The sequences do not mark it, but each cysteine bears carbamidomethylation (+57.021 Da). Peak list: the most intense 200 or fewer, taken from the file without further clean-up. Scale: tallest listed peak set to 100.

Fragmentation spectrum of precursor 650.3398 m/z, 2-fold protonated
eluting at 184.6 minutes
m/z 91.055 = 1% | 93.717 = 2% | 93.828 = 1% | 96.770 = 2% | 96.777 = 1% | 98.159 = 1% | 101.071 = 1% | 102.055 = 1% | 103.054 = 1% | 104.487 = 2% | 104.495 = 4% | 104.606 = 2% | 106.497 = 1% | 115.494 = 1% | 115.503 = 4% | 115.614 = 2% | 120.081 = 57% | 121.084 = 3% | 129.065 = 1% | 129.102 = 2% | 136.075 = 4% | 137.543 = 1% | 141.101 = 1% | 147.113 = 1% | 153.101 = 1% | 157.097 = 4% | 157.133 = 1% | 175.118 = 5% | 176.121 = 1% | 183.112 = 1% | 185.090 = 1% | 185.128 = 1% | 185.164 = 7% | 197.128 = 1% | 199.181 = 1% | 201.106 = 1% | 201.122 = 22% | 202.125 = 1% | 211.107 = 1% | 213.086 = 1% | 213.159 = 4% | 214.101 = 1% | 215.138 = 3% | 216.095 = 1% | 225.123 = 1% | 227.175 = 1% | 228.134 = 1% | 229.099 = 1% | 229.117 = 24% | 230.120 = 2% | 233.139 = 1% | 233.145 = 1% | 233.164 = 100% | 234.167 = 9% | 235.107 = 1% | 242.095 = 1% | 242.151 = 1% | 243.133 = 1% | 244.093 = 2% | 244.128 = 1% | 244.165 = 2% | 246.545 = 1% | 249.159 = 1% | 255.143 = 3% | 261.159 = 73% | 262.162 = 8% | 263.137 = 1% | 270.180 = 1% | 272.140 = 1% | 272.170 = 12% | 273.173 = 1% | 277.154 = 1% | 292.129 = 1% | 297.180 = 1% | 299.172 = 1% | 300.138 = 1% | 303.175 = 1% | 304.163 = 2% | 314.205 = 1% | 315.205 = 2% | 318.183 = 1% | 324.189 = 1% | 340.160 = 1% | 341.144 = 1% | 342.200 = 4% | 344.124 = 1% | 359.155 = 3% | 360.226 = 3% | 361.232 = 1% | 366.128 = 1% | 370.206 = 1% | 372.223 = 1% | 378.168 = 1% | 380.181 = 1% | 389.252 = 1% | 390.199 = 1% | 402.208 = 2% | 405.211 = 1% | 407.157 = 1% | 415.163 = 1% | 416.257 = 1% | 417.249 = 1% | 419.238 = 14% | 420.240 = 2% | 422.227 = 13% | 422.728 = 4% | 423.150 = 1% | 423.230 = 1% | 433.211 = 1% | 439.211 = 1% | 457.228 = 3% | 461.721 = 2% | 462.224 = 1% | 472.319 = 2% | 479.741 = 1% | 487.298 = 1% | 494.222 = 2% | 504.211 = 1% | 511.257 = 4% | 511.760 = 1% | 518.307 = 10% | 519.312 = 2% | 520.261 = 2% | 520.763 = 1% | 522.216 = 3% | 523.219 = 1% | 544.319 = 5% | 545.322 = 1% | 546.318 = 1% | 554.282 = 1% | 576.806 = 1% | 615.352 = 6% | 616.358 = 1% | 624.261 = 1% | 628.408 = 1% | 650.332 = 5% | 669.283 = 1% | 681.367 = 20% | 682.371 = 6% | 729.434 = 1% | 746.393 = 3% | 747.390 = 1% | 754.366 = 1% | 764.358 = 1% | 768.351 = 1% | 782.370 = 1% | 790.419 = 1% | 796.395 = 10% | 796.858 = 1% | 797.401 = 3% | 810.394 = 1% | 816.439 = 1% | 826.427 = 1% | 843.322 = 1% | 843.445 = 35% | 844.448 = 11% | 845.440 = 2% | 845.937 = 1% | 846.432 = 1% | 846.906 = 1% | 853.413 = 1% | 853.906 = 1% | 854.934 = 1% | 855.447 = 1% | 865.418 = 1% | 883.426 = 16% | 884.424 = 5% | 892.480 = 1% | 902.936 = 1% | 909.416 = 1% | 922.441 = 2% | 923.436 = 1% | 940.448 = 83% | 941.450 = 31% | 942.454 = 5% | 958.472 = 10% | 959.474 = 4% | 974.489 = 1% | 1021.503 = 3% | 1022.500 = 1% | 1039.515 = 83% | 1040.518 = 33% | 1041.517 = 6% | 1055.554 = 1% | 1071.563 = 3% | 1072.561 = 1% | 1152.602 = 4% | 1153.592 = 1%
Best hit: DLLDPMAGALQR
Estimated confidence: 99%
Not ruled out: nothing close
Monoisotopic mass: 1298.6653 Da
Error: -0.2 ppm
Matched intensity: 19%
Bond coverage: 10 of 11
Explained peaks: y1 at 175.118, y2 at 303.175, y3 at 416.257, y4 at 487.298, y5 at 544.319, y6 at 615.352, y7 at 746.393, y8 at 843.445, y8++ at 422.227, y9 at 958.472, y9++ at 479.741, y10 at 1071.563, b2 at 229.117, b3 at 342.200, b4 at 457.228, b5 at 554.282, y8-NH3 at 826.427, b2-H2O at 211.107, b3-H2O at 324.189, a2 at 201.122, a3 at 314.205, precursor++ at 650.332, immonium Q at 101.071, y1 M+1 at 176.121, a2 M+1 at 202.125, b2 M+1 at 230.120, y8++ M+1 at 422.728, y8++ M+2 at 423.230, y5 M+1 at 545.322, y6 M+1 at 616.358, y7 M+1 at 747.390, y8 M+1 at 844.448, y9 M+1 at 959.474, y10 M+1 at 1072.561

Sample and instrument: Sample details: organism: Synechococcus; treatment: cyanophage infection. Proteolysis was carried out with trypsin. For these measurements the instrument was Q Exactive and fragmentation was done by HCD.